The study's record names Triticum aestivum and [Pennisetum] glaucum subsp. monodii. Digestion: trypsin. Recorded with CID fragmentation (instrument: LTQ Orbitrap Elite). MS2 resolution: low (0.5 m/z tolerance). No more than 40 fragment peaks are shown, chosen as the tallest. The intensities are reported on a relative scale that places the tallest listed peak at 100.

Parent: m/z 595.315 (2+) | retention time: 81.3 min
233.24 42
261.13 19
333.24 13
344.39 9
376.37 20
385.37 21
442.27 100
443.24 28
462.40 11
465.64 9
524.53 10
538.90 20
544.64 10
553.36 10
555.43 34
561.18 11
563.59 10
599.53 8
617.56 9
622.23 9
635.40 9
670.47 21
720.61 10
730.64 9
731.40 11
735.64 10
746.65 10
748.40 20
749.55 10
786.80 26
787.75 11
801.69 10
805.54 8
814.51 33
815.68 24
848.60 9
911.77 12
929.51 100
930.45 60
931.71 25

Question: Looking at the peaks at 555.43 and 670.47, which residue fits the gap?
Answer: The gap comes to 115.04. The residue that fits is aspartate (D), residue mass 115.03.

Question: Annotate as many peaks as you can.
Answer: 385.37 y3 +PIR, 442.27 y4 +G, 555.43 y5 +I, 670.47 y6 +D, 814.51 y8 +GS, 929.51 y9 +D, 538.90 y10++ +F, 261.13 b2 +LF, 376.37 b3 +D, 635.40 b6 +GSD, 748.40 b7 +I, 805.54 b8 +G, 233.24 a2, 443.24 y4 isotope, 749.55 b7 isotope, 930.45 y9 isotope

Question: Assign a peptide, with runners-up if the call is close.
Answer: LFDGSDIGPIR
Certainty: 99%

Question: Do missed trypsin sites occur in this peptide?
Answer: No missed sites.

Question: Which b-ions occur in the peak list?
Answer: b2, b3, b6, b7 and b8.

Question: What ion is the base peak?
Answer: The signal at m/z 929.51 is annotated y9: the last 9 residues (DGSDIGPIR), charge 1+.

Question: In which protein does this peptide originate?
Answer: Membrane-anchored ubiquitin-fold protein (LOC123045321, W5B7G0, Triticum aestivum), residues 35 to 45 (other genes whose proteins hold it: 1).